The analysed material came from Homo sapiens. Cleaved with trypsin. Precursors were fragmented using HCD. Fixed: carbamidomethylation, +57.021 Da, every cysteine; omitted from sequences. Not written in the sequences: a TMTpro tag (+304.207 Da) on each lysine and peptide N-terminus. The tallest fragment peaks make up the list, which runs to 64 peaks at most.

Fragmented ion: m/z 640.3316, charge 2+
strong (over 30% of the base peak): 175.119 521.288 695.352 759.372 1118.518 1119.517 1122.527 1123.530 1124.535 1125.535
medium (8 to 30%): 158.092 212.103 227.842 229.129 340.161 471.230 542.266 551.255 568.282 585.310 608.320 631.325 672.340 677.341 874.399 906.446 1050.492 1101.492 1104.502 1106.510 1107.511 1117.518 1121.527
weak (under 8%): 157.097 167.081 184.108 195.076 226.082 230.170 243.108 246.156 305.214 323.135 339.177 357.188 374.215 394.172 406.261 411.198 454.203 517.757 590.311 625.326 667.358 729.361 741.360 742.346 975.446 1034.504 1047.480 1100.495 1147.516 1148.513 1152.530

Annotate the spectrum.
175.119 = y1, 246.156 = y2, 374.215 = y3, 585.310 = y5, 672.340 = y6, 759.372 = y7, 874.399 = y8, 406.261 = b1, 521.288 = b2, 608.320 = b3, 695.352 = b4, 906.446 = b6, 1034.504 = b7, 158.092 = y1-NH3, 229.129 = y2-NH3, 357.188 = y3-NH3, 471.230 = y4-NH3, 568.282 = y5-NH3, 741.360 = y7-H2O, 742.346 = y7-NH3, 590.311 = b3-H2O, 677.341 = b4-H2O, 667.358 = a4, 631.325 = precursor-H2O++, 340.161 = int. PNQ, 411.198 = int. PNQA, 305.214 = cleaved tag

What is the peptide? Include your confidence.
TDSSPNQAR [99%]

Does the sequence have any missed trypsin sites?
There are none.

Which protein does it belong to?
Polypyrimidine tract-binding protein 1 (PTBP1, P26599), residues 138 to 146.